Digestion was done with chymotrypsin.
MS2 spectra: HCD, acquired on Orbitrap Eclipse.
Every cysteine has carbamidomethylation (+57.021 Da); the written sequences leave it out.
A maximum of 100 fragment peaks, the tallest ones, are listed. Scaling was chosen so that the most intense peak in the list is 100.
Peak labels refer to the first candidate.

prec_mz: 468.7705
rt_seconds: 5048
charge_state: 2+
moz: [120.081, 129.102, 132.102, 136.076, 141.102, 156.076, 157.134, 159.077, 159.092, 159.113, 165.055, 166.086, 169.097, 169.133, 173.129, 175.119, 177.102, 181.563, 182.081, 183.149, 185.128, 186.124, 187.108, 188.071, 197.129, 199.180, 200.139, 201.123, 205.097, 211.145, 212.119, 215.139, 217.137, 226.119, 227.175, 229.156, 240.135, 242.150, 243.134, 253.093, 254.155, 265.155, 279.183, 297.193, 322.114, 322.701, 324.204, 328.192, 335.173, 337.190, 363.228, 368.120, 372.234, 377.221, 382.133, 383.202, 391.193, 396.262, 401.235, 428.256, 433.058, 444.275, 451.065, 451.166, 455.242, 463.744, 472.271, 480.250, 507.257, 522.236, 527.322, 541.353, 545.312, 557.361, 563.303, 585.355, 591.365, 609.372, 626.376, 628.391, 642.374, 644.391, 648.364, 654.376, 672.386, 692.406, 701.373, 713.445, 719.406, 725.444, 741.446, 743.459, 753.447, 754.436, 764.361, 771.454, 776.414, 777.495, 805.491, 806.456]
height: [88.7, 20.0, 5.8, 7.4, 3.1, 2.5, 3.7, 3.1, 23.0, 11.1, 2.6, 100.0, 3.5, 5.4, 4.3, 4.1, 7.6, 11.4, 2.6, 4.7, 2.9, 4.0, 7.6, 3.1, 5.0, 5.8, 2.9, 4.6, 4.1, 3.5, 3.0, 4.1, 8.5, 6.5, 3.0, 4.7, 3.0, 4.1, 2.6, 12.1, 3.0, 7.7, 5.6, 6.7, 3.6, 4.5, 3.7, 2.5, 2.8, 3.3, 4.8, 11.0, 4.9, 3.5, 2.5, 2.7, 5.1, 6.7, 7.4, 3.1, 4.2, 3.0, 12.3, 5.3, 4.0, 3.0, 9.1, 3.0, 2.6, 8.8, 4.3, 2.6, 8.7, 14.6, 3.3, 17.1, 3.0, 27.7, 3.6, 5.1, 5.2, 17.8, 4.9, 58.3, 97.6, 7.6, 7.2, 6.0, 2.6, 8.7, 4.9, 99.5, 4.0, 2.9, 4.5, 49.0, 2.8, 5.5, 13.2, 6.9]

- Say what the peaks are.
  166.086 -> y(1); 743.459 -> a(7); 672.386 -> b(6); 120.081 -> imm. F; 654.376 -> b(6)-H2O; 771.454 -> b(7); 644.391 -> a(6); 585.355 -> b(5); 557.361 -> a(5); 805.491 -> y(7); 159.113 -> internal-SV-CO; 472.271 -> b(4); 217.137 -> a(2); 265.155 -> y(2); 692.406 -> y(6); 187.108 -> internal-SV; 401.235 -> b(3); 201.123 -> internal-IS; 173.129 -> internal-IS-CO; 455.242 -> b(4)-NH3; 753.447 -> b(7)-H2O; 157.134 -> internal-AI-CO; 169.097 -> internal-SV-H2O; 444.275 -> a(4); 185.128 -> internal-AI

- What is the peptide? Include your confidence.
  MLRAISVF (99%)

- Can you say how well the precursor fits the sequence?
  m/z calculated: 468.7704. Resulting error: +0.2 ppm.